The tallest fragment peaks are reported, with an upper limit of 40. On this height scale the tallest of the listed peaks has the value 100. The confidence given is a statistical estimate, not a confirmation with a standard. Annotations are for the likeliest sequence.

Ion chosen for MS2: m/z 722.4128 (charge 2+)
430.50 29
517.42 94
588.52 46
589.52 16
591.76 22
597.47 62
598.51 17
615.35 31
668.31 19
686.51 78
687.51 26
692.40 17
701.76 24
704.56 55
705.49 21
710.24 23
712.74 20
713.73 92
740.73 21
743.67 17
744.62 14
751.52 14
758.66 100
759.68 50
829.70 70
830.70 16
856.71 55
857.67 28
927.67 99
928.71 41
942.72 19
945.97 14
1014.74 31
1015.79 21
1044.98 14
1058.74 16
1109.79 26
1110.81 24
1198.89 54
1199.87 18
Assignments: 430.50 = y4 | 517.42 = y5 +S | 588.52 = y6 +A | 701.76 = y7 +L | 758.66 = y8 +G | 829.70 = y9 +A | 942.72 = y10 +I | 686.51 = b7 | 743.67 = b8 +G | 856.71 = b9 +L | 927.67 = b10 +A | 1014.74 = b11 +S | 1198.89 = b13 +LA | 597.47 = b6-H2O | 1109.79 = b12-H2O | 713.73 = parent-H2O²⁺ | 589.52 = y6 iso1 | 598.51 = b6-H2O iso1 | 687.51 = b7 iso1 | 759.68 = y8 iso1 | 830.70 = y9 iso1 | 857.67 = b9 iso1 | 928.71 = b10 iso1 | 1015.79 = b11 iso1 | 1199.87 = b13 iso1
What it could be:
#1 (ac)-SASLTIAGLASLAAR, 0.99
Modified residues: acetylation on the N-terminus; Calculated mass: 1442.8093 Da; Bonds covered: 8 of 14; Observed mass: 1442.811 Da; Residues whose order the peaks leave open: S1-T5, L12-A13, A14-R15

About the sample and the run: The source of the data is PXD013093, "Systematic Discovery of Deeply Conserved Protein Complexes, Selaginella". The sample material stems from Selaginella moellendorffii. Experimental condition: run type: fraction series; material: green tissue; extract: native protein extract, size exclusion chromatography; fraction: SEC fraction 06. The proteins were cleaved with trypsin. Acquisition was done on Orbitrap Fusion Lumos. The fragment scans are low resolution (about ±0.5 m/z).